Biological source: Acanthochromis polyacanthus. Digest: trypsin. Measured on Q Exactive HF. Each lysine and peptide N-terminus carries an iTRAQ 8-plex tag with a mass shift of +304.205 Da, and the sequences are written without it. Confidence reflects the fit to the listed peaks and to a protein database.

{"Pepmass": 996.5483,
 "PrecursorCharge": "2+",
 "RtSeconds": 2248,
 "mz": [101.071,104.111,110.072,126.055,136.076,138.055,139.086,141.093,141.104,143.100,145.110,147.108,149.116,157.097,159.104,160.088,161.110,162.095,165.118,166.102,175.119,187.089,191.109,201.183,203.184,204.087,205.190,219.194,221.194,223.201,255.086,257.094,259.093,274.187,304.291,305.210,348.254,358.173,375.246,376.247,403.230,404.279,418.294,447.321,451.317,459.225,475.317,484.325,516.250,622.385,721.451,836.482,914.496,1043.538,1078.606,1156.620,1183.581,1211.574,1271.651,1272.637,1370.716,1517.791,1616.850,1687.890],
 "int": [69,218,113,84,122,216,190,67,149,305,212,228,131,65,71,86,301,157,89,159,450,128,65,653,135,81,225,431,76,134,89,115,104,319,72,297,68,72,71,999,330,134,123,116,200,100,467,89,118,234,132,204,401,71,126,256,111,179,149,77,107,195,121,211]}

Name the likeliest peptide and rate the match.
#1 AVFVDLEPSVIDEVR (prob. 99%)

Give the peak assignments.
175.119 = y1, 274.187 = y2, 403.230 = y3, 914.496 = y8, 1043.538 = y9, 1156.620 = y10, 1271.651 = y11, 1370.716 = y12, 1517.791 = y13, 1616.850 = y14, 376.247 = b1, 475.317 = b2, 622.385 = b3, 721.451 = b4, 836.482 = b5, 1078.606 = b7, 348.254 = a1, 447.321 = a2, 305.210 = whole tag

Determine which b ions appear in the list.
b1, b2, b3, b4, b5 and b7.

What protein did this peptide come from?
Tubulin alpha chain (A0A3Q1ELD5), residues 65 to 79 (not unique: other genes encoding it, 4).